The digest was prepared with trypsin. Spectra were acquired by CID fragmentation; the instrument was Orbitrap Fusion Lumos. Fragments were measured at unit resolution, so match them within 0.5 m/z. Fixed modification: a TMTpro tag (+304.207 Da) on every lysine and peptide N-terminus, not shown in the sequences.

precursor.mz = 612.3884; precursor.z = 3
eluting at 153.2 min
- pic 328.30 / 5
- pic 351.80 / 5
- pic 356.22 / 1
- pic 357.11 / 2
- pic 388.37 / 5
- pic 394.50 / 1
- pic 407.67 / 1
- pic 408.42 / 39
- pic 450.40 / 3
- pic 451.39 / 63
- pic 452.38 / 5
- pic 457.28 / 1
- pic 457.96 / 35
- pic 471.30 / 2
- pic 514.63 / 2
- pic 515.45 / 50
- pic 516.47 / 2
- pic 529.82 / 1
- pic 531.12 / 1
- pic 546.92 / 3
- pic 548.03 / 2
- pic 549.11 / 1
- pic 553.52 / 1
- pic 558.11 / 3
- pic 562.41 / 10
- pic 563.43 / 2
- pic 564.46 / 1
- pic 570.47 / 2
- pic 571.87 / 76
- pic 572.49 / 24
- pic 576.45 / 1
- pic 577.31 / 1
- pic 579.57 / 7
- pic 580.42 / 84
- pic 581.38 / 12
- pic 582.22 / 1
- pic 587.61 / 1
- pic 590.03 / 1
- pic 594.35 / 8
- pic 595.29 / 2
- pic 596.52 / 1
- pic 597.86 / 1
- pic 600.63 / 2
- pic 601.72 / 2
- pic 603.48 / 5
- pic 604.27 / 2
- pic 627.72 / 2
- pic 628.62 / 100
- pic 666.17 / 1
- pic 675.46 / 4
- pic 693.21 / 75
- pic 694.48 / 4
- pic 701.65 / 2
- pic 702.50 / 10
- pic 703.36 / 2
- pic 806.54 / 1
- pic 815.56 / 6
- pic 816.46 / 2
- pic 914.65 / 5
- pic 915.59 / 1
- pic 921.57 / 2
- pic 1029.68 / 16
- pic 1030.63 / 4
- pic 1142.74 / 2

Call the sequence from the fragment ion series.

A neutral mass of 1834.143 Da follows from the precursor at m/z 612.3884 with charge 3+.

The y-ion series, read from the C-terminus, with a start of 19.018 (water plus a proton):
y1 451.39: +432.37 = K(+304.21)
y2 580.42: +129.03 = E
y? 921.57: +341.15 = residues left unassigned
From the last y ion up to MH+: 913.58 = residues left unassigned

b series read N-terminus first; origin at a proton (1.007):
b? 603.48: +602.47 = residues left unassigned
b? 702.50: +99.02 = V
b? 815.56: +113.06 = L/I
b? 914.65: +99.09 = V
b? 1029.68: +115.03 = D
b? 1142.74: +113.06 = L/I
Spacing between the final b ion and MH+ minus water: 674.40 = residues left unassigned

Joining the ladders at b 1142.74 and y 580.42: 113.00 = L/I

The steps fix [gap 602.47]VLVDLLEK, where a mass stands for residues that they leave open. I and L are not distinguished.

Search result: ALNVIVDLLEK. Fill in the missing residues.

602.47: (tmtpro)-ALN, 602.371 by calculation
The whole peptide comes to 1834.142 Da, against 1834.143 measured.

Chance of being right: 99%
Explained peaks:
ion	m/z
b5^2	408.42
y1	451.39
b6^2	457.96
b7^2	515.45
y2-H2O	562.41
b8^2	571.87
y2	580.42
y2 13C	581.38
b3	603.48
b9^2	628.62
y3-H2O	675.46
b10^2	693.21
b4	702.50
b4 13C	703.36
b5	815.56
b5 13C	816.46
b6	914.65
b6 13C	915.59
y5	921.57
b7	1029.68
b7 13C	1030.63
b8	1142.74